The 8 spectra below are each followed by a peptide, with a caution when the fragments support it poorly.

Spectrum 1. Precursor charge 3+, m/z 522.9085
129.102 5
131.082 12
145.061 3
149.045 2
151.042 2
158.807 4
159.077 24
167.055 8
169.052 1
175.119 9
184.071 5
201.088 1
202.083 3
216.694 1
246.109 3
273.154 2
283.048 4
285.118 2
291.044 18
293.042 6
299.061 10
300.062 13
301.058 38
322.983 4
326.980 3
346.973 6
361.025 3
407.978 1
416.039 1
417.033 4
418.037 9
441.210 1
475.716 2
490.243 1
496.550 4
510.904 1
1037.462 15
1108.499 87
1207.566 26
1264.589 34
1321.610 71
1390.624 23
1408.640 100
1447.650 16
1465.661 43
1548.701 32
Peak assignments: y1 (175.119) | y8(2+) (475.716) | y9 (1037.462) | y10 (1108.499) | y11 (1207.566) | y12 (1264.589) | y13 (1321.610) | y14 (1408.640) | y15 (1465.661) | b2 (159.077) | b3 (246.109) | y14-18 (1390.624) | y15-18 (1447.650) | b4-18 (285.118) | b6-18 (441.210) | a2 (131.082) | int GS (145.061) | int SN-18 (184.071) | int SN (202.083)
Best match: TGSGGVASSSESNRDR, probability 99%
Share of listed intensity explained: 72%

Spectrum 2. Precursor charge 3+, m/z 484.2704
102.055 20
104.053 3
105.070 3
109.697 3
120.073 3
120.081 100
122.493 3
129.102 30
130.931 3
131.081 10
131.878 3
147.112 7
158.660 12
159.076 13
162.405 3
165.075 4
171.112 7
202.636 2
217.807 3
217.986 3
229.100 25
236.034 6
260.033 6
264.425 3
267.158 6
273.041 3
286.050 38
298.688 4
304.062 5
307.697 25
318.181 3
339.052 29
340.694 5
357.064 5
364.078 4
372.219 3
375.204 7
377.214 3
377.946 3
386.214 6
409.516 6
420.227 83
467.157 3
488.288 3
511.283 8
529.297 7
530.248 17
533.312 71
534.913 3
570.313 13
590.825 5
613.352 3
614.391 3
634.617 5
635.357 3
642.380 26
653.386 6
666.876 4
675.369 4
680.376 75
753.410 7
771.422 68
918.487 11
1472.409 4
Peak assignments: y1 (147.112) | y6 (771.422) | y6(2+) (386.214) | y8(2+) (511.283) | y11(2+) (675.369) | b6 (680.376) | b6(2+) (340.694) | y1-18 (129.102) | y6-18 (753.410) | y6-18(2+) (377.214) | immonium M (104.053)
Best match: TNTILHHLRMSK, probability 85%
Share of listed intensity explained: 25%

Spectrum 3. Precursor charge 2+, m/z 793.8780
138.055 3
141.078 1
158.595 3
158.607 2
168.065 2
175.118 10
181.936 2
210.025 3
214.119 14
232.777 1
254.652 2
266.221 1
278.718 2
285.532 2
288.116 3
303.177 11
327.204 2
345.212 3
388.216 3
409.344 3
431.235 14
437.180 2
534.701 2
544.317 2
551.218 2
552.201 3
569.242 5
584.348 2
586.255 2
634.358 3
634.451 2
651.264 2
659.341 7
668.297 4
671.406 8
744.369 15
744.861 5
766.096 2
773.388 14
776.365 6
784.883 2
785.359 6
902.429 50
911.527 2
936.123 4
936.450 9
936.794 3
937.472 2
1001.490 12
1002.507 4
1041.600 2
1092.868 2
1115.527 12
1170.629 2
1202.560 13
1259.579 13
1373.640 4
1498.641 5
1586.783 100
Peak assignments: y1 (175.118) | y2 (303.177) | y3 (431.235) | y4 (544.317) | y5 (659.341) | y6 (773.388) | y7 (902.429) | y8 (1001.490) | y9 (1115.527) | y10 (1202.560) | y11 (1259.579) | y12 (1373.640) | b2 (214.119) | b6 (586.255) | b7-17 (668.297) | parent-18(2+) (784.883) | parent-17(2+) (785.359)
Best match: VNNGSNVENDIQQR, probability 99%
Share of listed intensity explained: 46%

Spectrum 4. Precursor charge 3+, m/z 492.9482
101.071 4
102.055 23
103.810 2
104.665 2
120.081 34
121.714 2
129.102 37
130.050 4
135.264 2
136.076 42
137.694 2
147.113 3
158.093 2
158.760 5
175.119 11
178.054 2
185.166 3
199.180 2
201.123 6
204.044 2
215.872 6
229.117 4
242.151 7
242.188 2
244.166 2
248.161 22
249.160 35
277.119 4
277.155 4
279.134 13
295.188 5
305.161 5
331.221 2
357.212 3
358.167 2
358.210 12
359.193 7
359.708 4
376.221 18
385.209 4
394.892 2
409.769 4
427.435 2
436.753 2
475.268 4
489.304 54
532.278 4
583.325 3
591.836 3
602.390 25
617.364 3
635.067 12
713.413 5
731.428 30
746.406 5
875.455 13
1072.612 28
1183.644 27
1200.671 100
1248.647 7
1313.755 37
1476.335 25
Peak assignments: y1 (147.113) | y2 (248.161) | y3 (376.221) | y4 (489.304) | y5 (602.390) | y6 (731.428) | b2 (242.188) | b5 (617.364) | b6 (746.406) | b7 (875.455) | y1-18 (129.102) | y3-18 (358.210) | y3-17 (359.193) | y6-18 (713.413) | y6-18(2+) (357.212) | immonium Q (101.071) | immonium E (102.055) | immonium F (120.081)
Best match: IKVEFEELLQTK, probability 99%
Share of listed intensity explained: 40%

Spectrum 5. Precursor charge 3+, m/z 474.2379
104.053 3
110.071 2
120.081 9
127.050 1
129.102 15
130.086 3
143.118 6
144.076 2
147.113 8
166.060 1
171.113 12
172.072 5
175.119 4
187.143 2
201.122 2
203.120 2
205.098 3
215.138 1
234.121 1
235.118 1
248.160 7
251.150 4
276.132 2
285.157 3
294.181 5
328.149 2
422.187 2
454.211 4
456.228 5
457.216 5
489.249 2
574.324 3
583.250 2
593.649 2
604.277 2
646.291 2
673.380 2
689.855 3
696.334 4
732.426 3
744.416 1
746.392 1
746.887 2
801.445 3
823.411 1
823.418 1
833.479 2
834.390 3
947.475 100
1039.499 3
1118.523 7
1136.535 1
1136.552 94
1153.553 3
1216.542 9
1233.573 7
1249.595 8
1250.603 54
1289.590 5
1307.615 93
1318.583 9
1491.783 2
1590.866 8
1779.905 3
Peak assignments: y1 (147.113) | y2 (294.181) | y3 (454.211) | y6 (823.418) | y8 (1039.499) | y9 (1136.552) | y10 (1250.603) | y11 (1307.615) | b2 (171.113) | b3 (285.157) | y1-18 (129.102) | y1-17 (130.086) | y10-17 (1233.573) | a2 (143.118) | int GN-28 (144.076) | int GN (172.072) | immonium F (120.081)
Best match: LGNPTDRNVC[Carbamidomethyl]FK, probability 99%
Share of listed intensity explained: 57%

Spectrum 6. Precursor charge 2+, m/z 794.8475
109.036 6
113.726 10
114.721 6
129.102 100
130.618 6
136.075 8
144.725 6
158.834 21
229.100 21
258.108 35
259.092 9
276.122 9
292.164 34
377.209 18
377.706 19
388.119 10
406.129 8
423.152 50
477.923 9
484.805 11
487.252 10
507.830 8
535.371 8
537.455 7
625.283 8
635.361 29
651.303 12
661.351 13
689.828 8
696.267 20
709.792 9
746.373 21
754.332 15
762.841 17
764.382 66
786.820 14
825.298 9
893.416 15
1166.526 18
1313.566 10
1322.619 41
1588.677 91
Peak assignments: y7 (764.382) | b6 (696.267) | b7 (825.298) | y1-18 (129.102) | y7-18 (746.373) | parent (1588.677)
Best match: EHADDQEGGQFEVK, probability 60%

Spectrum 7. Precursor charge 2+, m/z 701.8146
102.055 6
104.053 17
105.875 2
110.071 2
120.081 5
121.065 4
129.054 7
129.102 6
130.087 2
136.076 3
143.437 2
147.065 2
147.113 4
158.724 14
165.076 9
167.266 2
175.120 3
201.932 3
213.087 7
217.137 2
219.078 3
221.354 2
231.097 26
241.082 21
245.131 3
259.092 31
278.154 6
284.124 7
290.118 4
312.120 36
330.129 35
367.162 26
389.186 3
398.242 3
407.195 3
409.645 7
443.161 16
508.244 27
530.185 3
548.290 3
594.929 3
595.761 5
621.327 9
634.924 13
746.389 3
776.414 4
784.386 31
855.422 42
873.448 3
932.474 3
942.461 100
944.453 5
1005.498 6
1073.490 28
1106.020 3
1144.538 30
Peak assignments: y1 (147.113) | y2 (278.154) | y3 (407.195) | y4 (508.244) | y5 (621.327) | y6 (784.386) | y7 (855.422) | y8 (942.461) | y9 (1073.490) | y10 (1144.538) | b2 (259.092) | b3 (330.129) | y1-18 (129.102) | y1-17 (130.087) | y3-18 (389.186) | b2-18 (241.082) | b3-18 (312.120) | b4-18 (443.161) | b5-18 (530.185) | a1 (102.055) | a2 (231.097) | int MS (219.078) | int AMS (290.118) | immonium M (104.053) | immonium Y (136.076)
Best match: EEAMSAYITEMK, probability 99%
Share of listed intensity explained: 75%

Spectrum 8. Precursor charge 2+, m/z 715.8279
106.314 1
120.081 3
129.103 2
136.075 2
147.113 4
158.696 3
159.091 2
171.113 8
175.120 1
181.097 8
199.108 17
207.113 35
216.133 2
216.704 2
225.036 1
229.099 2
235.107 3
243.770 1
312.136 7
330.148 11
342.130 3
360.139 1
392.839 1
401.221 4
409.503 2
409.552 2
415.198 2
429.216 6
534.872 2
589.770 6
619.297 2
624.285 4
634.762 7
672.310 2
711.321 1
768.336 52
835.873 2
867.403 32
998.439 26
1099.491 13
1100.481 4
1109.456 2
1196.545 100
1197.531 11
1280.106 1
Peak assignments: y1 (147.113) | y5 (624.285) | y6 (711.321) | y7 (768.336) | y8 (867.403) | y9 (998.439) | y10 (1099.491) | y11 (1196.545) | y12(2+) (672.310) | b2 (235.107) | y1-18 (129.103) | y11-18(2+) (589.770) | b4-18 (415.198) | a2 (207.113) | int PT-28 (171.113) | int PT-18 (181.097) | int PT (199.108) | int PTM-18 (312.136) | int PTM (330.148) | int PTMV (429.216) | immonium F (120.081)
Best match: SFPTMVGSSMQMK, probability 99%
Share of listed intensity explained: 85%

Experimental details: Sample organism: Homo sapiens. The digesting enzyme was trypsin. Data were collected on Q Exactive Plus. These are deconvoluted peaks, so an ion of higher charge, the precursor included, can appear at its 1+ m/z.